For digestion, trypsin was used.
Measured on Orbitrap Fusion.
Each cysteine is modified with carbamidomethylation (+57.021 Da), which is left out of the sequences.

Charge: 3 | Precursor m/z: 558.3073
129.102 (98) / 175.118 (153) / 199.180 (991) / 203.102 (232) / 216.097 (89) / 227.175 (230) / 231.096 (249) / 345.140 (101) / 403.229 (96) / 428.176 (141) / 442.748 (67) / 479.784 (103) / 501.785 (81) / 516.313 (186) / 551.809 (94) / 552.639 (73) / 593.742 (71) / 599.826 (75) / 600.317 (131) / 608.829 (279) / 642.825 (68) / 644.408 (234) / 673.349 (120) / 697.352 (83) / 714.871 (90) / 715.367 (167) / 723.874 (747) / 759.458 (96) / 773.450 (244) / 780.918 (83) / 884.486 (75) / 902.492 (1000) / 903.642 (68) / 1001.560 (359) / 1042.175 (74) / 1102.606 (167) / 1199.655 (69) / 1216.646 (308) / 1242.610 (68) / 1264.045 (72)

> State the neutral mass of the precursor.
The expression (m/z − 1.00728) × 3 evaluates to 1671.900 Da.

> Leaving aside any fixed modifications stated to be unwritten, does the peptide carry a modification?
No, none.

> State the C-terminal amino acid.
Arginine, symbol R.

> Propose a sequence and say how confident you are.
LITENTVEEKIVER [0.99]

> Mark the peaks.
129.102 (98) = ? / 175.118 (153) = y1 / 199.180 (991) = a2 / 203.102 (232) = int. TE-CO / 216.097 (89) = int. NT / 227.175 (230) = b2 / 231.096 (249) = int. TE / 345.140 (101) = int. TEN / 403.229 (96) = y3 / 428.176 (141) = ? / 442.748 (67) = y7-H2O++ / 479.784 (103) = ? / 501.785 (81) = ? / 516.313 (186) = y4 / 551.809 (94) = y9++ / 552.639 (73) = ? / 593.742 (71) = ? / 599.826 (75) = y10-H2O++ / 600.317 (131) = y10-NH3++ / 608.829 (279) = y10++ / 642.825 (68) = ? / 644.408 (234) = y5 / 673.349 (120) = y11++ / 697.352 (83) = ? / 714.871 (90) = y12-H2O++ / 715.367 (167) = y12-NH3++ / 723.874 (747) = y12++ / 759.458 (96) = ? / 773.450 (244) = y6 / 780.918 (83) = ? / 884.486 (75) = y7-H2O / 902.492 (1000) = y7 / 903.642 (68) = ? / 1001.560 (359) = y8 / 1042.175 (74) = ? / 1102.606 (167) = y9 / 1199.655 (69) = ? / 1216.646 (308) = y10 / 1242.610 (68) = ? / 1264.045 (72) = ?

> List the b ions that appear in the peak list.
b2.

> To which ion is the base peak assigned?
At m/z 902.492: y7, corresponding to the last 7 residues (EEKIVER), charge 1+.

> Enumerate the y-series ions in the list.
y1, y3, y4, y5, y6, y7, y8, y9, y10, y11 and y12.

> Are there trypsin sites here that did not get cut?
1, after K10.